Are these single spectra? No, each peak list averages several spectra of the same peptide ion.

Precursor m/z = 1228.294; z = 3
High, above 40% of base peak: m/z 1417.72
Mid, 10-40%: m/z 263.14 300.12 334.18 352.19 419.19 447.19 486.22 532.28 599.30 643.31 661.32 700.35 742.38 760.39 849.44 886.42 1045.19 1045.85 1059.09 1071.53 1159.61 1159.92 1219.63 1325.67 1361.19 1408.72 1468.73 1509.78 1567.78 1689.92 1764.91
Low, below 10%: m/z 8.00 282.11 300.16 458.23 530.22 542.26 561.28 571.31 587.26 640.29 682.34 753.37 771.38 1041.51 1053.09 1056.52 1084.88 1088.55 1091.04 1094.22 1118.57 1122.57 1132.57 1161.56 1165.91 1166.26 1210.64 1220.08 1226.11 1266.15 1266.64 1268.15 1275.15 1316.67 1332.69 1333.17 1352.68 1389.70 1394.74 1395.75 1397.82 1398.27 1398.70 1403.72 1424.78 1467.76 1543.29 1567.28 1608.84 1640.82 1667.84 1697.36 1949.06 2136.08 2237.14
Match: GIEDALTADGKPLLDVWMSHGDKVTAIPSDFITVA
Confidence: 0.99
Modified residues: none | Formula: C165H260N40O53S | Calculated monoisotopic mass: 3681.8600 Da | Intensity explained: 47% | Bonds covered: 18 of 34 | From protein: GMP synthase [glutamine-hydrolyzing] (guaA, P04079) | Taxon: Escherichia coli | Order not shown by the fragments: G1-E3, D4-A5, G10-K11, P12-L14, W17-D22, K23-V24, P28-D30, T33-A35
Assigned peaks: b27 2+ = 1417.72 | internal PSDF = 447.19 | internal PSD = 300.12 | y8 = 849.44 | b5 = 486.22 | b26 2+ = 1361.19 | b15 = 1509.78 | b6 = 599.30 | internal PSDFIT = 661.32 | b9 = 886.42 | b30 2+ 13C = 1567.78 | b7 = 700.35 | b25 2+ = 1325.67 | b11 = 1071.53 | b27-H2O 2+ = 1408.72 | b31 2+ = 1640.82 | b8-H2O = 753.37 | b24-NH3 2+ = 1266.64 | b8 = 771.38 | b24 2+ = 1275.15 | b26-NH3 2+ = 1352.68 | a6 = 571.31 | b22 2+ = 1161.56 | b16 = 1608.84 | a5 = 458.23 | b32 2+ = 1697.36 | b25-H2O 2+ = 1316.67 | b14 13C = 1395.75 | b3 = 300.16 | b14 = 1394.74 | internal PSD-H2O = 282.11 | b7-H2O = 682.34 | b30 2+ = 1567.28

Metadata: In terms of species, the sample is from Escherichia coli. The experiment used HCD for fragmentation.